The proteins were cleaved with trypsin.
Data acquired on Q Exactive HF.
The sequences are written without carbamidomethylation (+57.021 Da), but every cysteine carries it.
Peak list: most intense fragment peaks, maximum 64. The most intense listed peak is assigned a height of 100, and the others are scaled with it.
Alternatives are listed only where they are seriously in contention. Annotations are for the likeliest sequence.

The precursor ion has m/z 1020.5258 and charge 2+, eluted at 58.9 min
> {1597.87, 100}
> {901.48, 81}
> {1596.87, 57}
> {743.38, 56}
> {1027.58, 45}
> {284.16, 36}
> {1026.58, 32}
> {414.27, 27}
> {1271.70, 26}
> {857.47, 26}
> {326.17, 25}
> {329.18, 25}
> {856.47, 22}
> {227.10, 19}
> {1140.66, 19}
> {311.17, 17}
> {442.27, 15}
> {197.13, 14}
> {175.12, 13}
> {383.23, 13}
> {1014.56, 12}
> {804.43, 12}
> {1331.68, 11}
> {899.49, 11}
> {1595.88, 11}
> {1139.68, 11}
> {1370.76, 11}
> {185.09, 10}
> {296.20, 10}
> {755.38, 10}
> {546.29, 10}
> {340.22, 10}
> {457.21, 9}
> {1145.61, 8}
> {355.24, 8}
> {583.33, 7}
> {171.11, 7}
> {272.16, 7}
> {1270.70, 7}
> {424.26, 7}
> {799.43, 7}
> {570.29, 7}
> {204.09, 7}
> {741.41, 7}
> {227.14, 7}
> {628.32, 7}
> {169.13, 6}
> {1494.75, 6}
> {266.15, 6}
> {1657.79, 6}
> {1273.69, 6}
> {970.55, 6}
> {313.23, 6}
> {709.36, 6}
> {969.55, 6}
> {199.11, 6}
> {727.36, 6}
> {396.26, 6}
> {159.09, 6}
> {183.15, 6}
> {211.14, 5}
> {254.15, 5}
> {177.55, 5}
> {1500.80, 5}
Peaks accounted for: imm W (159.09), b2 (185.09), b3-H2O (266.15), b3 (284.16), internal PVV (296.20), a4 (355.24), b4 (383.23), b5 (546.29), internal PPQFL (583.33), b6 (709.36), y7 (804.43), y8 (901.48), y9 (1014.56), y10 (1145.61), y11 (1331.68), y12 (1494.75)
Likeliest peptide: SPVVYYWMLPPQFLGDK (0.99)
Modifications: none; Mass error: +7.1 ppm; Matched intensity: 24%; Bond coverage: 9 of 16; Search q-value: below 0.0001